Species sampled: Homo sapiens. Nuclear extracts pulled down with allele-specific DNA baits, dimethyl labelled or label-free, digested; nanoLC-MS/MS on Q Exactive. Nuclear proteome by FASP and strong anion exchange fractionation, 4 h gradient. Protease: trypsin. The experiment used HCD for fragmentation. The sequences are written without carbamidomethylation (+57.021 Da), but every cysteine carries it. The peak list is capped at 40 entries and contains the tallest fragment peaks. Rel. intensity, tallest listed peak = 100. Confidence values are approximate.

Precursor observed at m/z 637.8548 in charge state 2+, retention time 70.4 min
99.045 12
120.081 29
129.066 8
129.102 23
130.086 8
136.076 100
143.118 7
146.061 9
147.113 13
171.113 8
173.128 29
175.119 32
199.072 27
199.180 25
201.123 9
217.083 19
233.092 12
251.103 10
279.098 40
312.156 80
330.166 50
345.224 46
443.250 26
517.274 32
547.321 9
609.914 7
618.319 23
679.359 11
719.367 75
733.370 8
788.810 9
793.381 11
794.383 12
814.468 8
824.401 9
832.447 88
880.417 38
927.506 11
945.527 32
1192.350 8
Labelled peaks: {"y1": 175.119, "y3": 345.224, "y5": 517.274, "y6": 618.319, "y7": 719.367, "y8": 832.447, "y9": 945.527, "b2": 217.083, "b3": 330.166, "b4": 443.250, "b2-H2O": 199.072, "b3-H2O": 312.156, "int. IG-CO": 143.118, "int. IG": 171.113}
Proposed peptide: DTLILTTGDIGR
How sure: very strong
PTMs: none
Molecular formula: C54H95N15O20
Precursor mass error: +5.7 ppm
Matched intensity: 54%